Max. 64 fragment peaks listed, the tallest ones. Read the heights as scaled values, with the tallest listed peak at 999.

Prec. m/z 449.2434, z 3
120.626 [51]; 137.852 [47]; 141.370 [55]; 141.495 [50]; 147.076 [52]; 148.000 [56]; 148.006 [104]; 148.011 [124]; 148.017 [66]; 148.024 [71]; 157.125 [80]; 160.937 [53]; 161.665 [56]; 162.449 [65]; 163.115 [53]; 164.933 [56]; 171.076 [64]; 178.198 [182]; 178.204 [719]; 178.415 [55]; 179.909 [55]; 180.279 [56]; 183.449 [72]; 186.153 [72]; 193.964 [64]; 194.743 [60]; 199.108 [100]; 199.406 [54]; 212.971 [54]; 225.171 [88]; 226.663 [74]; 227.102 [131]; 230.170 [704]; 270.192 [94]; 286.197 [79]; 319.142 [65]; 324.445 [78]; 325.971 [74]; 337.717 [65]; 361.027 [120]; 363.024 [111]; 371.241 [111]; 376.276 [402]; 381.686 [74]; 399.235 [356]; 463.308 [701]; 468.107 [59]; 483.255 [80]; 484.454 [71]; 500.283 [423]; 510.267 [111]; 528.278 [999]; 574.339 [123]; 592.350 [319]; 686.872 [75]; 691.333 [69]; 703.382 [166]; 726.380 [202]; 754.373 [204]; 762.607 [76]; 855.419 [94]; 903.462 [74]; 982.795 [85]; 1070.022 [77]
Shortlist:
- RLEEPEESK(tmt) [high]
PTMs: a TMT 6/10/11-plex tag on K9 | Formula: C54[13C]4H97N14[15N]O21 | Calculated mass: 1344.7088 Da | Order not shown by the fragments: R1-L2, P5-E6
Peak annotations: 230.17: intact tag, 270.19: b_2, 371.24: a_3, 376.28: y_1, 399.24: b_3, 463.31: y_2, 500.28: a_4, 510.27: b_4-H2O, 528.28: b_4, 574.34: y_3-H2O, 592.35: y_3, 703.38: y_4-H2O, 726.38: a_6, 754.37: b_6

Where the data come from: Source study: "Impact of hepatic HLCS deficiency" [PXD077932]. The origin of the sample is Mus musculus. Sample conditions: run type: fraction series; material: liver; genotype: Hlcs floxed; time: 24 h fasted; tmt mix: eGFP-injected control and iCre-injected Hlcs liver knockout; fraction: 12. The digestion used trypsin. Precursors were fragmented using HCD; instrument: Orbitrap Fusion Lumos.